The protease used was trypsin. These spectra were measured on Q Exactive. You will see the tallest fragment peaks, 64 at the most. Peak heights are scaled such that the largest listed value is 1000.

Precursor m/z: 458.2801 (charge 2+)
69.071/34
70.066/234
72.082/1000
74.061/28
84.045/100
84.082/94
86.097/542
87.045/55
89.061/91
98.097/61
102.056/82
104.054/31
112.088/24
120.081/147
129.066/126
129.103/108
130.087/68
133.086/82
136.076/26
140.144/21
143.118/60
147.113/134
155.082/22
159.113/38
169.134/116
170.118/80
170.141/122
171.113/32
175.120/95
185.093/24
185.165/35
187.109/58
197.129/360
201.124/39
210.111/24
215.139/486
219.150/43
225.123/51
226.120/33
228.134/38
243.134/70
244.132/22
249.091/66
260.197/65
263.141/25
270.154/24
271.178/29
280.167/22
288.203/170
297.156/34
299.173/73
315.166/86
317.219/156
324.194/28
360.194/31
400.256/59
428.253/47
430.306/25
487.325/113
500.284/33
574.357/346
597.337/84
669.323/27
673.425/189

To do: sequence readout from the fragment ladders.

The precursor appears at m/z 458.2801 with charge 2+; its neutral mass is 914.546 Da.

y ions in order from the C-terminus, measured from water plus a proton (19.018):
y1 147.113: +128.095 = K
y2 260.197: +113.084 = L/I
y3 317.219: +57.022 = G
y4 430.306: +113.087 = L/I
y5 487.325: +57.019 = G
y6 574.357: +87.032 = S
y7 673.425: +99.068 = V
Step from the last y ion to MH+: 242.13 = a gap that fits E + L/I, or K + N (order open)

The steps fix <242.13>VSGLGLK, where a mass stands for residues that they leave open. L stands for leucine or isoleucine, which have the same mass.

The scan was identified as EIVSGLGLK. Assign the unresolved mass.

242.13 = EI (calculated 242.127)
Peptide mass: 914.544 Da (calculated).

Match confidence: almost certain
Assignments: V immonium at 72.08, L/I immonium at 86.10, a2 at 215.14, y6 at 574.36, y7 at 673.43, y3 at 317.22, y1 at 147.11, y5 at 487.33, y1-H2O at 129.10, E-H2O immonium at 84.05, K-NH3 immonium at 84.08, internal SGLG at 315.17, a1 at 102.06, b2 at 243.13, y1-NH3 at 130.09, y2 at 260.20, internal GL-CO at 143.12, internal VS at 187.11, b2-H2O at 225.12, internal GLG at 228.13, internal VS-CO at 159.11, internal VSG-H2O at 226.12, internal GL at 171.11, b3-H2O at 324.19, y4 at 430.31, internal VSG at 244.13